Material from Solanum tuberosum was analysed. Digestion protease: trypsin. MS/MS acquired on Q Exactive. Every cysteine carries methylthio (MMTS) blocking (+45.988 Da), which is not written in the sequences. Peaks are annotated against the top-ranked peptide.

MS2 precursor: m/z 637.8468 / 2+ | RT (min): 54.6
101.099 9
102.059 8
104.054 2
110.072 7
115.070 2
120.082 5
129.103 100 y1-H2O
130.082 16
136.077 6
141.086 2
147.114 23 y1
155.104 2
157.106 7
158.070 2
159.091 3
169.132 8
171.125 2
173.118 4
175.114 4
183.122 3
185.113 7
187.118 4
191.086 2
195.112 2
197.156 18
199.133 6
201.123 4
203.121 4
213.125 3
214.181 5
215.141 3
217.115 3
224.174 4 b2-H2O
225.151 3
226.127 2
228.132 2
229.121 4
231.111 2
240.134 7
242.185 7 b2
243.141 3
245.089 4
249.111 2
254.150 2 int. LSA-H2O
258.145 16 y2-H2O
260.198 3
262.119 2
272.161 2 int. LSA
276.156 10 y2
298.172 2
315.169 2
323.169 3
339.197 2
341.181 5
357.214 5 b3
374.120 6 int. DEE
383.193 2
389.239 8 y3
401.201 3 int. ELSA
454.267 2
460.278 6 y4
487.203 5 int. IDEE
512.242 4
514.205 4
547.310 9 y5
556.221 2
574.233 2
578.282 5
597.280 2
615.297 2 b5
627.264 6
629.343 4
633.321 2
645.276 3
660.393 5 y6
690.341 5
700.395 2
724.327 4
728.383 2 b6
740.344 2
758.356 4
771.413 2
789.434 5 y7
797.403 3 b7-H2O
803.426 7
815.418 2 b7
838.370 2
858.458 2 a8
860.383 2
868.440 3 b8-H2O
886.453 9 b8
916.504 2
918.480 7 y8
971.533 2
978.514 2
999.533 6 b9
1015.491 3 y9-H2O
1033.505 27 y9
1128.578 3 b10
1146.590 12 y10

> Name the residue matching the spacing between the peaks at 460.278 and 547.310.
Peak-to-peak difference 87.032; matches serine (S), residue mass 87.032.

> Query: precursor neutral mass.
1273.679 Da [(m/z − 1.00728) × 2].

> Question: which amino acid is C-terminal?
Lysine (K)

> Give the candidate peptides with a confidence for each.
KIDEELSALEK
Assignment confidence: 0.99

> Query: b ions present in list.
b2, b3, b5, b6, b7, b8, b9 and b10.

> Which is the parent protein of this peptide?
oligopeptidase A (LOC102591157, M1D0I5), residues 149 to 159; it is shared, with other genes numbering 1.